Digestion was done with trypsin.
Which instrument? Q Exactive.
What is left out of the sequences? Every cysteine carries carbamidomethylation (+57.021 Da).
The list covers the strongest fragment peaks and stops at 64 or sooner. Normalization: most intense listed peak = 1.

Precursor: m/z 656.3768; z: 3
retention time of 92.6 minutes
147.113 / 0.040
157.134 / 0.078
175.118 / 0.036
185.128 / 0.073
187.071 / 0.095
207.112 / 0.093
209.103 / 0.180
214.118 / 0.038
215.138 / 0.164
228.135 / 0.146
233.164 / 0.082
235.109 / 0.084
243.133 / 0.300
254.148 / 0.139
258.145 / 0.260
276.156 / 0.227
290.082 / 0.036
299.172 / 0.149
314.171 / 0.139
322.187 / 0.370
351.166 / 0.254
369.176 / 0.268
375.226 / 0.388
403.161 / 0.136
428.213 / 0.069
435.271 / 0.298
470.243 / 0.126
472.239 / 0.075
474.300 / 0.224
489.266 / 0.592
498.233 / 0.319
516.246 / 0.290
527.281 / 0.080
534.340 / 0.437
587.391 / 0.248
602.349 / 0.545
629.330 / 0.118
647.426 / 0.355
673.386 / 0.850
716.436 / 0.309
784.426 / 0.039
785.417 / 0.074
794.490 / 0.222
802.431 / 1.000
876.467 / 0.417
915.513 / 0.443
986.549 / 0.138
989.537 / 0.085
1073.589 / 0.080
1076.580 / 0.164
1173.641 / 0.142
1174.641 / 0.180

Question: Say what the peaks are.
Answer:
ion	m/z
y_1+ +R	175.118
y_4+ +VLS	474.300
y_5+ +I	587.391
y_6+ +E	716.436
y_7+ +C	876.467
y_8+ +L	989.537
y_9+ +S	1076.580
y_10+ +P	1173.641
b_2+ +AH	209.103
b_3+ +L	322.187
b_4+ +L	435.271
b_5+ +V	534.340
b_6+ +L	647.426
b_7+ +F	794.490
int. LCE	403.161
int. LCEI	516.246
y_10+ 13C	1174.641

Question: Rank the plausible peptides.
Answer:
- AHLLVLFPSLCEIVLSR	high, 99%